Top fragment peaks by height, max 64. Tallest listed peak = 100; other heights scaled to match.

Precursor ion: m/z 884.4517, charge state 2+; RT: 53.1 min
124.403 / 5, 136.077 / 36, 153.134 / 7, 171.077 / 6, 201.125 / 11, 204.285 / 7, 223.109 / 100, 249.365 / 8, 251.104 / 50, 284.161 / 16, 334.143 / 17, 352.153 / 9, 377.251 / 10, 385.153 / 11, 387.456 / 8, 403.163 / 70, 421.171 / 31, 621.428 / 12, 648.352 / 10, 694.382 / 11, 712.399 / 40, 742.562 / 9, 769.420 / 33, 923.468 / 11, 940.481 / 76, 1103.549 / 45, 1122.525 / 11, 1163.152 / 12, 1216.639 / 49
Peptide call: SYTSILYGNGPGYELK[Label:13C(6)]
Confidence: very strong
Modifications: a heavy SILAC label on K16
Elemental formula: C75[13C]6H120N18O26
Matched intensity: 74%
Backbone bonds with an ion: 8 of 15
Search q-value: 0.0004
Protein: Alkaline phosphatase (Alpi, F8VPQ6)
Position in protein: 407-422
Species: Mus musculus
Precursor neutral mass: 1766.889 Da
Annotation: 223.109 a2 | 940.481 y9 | 251.104 b2 | 1216.639 y11 | 1103.549 y10 | 712.399 y6 | 136.077 immonium Y | 769.420 y7 | 421.171 b4-H2O | 334.143 b3-H2O | 694.382 y6-H2O | 923.468 y9-NH3 | 201.125 SI internal | 377.251 y3-H2O | 352.153 b3 | 153.134 y1

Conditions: Source species: Mus musculus. The peptides come from proteins digested with trypsin. The fragments were produced by HCD.